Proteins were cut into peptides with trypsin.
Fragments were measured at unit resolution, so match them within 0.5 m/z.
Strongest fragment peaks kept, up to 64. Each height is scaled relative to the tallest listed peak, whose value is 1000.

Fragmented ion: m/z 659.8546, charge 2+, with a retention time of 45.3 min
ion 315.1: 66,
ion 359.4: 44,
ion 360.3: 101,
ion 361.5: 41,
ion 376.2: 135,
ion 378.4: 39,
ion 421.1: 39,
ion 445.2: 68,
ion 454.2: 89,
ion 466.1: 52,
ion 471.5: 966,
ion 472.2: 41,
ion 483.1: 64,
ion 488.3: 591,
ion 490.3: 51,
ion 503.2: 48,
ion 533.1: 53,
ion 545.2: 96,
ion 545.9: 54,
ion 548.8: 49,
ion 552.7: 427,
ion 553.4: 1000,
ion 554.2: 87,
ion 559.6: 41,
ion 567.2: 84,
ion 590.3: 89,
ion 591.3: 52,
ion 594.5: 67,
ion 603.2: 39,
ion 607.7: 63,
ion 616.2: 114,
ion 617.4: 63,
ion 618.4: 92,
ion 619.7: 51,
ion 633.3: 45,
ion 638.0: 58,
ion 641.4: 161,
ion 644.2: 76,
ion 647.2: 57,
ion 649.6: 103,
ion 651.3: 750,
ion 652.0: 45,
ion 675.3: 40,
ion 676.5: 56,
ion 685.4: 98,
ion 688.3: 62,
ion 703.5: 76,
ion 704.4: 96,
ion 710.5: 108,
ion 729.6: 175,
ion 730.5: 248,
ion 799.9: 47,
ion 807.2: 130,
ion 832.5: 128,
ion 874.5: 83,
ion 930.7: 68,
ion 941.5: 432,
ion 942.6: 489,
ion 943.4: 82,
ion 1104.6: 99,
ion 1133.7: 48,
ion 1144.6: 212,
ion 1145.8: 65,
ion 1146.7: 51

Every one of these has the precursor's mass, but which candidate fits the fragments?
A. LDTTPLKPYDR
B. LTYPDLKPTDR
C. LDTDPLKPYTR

B fits best. A count of matched b and y ions gives 5 for A, 12 for B and 5 for C.

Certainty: 0.99
Fragment assignments: b3-H2O at 360.3, y8++ at 471.5, y4 at 488.3, y9++ at 552.7, b5 at 590.3, y5 at 616.2, precursor-H2O++ at 651.3, a6 at 675.3, b6-H2O at 685.4, b6 at 703.5, y6 at 729.6, y8 at 941.5, y9 at 1104.6, b10 at 1144.6, b10 13C at 1145.8